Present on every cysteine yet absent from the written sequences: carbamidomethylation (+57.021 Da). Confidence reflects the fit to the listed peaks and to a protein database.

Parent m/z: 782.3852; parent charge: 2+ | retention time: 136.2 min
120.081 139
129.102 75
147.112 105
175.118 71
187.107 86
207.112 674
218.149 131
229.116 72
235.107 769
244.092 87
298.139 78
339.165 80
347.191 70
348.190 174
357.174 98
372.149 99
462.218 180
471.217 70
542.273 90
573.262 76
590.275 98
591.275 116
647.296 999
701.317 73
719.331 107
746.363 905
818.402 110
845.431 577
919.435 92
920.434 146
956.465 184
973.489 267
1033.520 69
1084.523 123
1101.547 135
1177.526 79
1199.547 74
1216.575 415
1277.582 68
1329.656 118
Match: not identified
Measured neutral mass: 1562.756 Da

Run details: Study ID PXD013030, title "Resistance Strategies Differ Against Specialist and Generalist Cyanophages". Sample conditions: organism: Synechococcus; treatment: cyanophage infection. The peptides come from proteins digested with trypsin. Mass spectrometer Q Exactive, fragmentation HCD.